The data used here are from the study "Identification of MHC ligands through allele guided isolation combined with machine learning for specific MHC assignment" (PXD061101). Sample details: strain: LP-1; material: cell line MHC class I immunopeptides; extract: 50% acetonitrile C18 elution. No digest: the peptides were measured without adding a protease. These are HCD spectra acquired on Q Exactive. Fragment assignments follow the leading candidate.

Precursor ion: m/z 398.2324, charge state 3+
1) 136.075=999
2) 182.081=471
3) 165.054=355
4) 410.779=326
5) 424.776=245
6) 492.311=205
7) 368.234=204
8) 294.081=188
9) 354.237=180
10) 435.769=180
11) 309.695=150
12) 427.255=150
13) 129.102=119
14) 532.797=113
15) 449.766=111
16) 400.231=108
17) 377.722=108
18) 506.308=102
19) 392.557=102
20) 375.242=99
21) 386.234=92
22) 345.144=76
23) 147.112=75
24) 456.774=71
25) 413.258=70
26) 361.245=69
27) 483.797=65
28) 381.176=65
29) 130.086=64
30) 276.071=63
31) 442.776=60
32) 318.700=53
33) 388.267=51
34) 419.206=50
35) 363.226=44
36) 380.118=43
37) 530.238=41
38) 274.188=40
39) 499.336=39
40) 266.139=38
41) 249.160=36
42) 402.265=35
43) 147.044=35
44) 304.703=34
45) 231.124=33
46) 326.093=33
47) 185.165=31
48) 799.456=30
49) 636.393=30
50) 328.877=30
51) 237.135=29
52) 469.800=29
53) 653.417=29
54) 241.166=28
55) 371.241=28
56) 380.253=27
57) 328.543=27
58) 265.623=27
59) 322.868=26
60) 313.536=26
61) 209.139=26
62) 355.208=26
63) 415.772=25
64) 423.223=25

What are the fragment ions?
| m/z | ion |
|---|---|
| 182.081 | y1+ +Y |
| 345.144 | y2+ +Y |
| 371.241 | b3+ +RTL |
| 499.336 | b4+ +K |
| 636.393 | b5+ +H |
| 318.700 | b5++ |
| 368.234 | b6++ +V |
| 424.776 | b7++ +L |
| 506.308 | b8++ +Y |
| 241.166 | b4-H2O++ |
| 309.695 | b5-H2O++ |
| 415.772 | b7-H2O++ |
| 392.557 | parent-NH3+++ |
| 136.075 | imm. Y |

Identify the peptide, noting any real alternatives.
RTLKHVLYY
Certainty: very high, 99%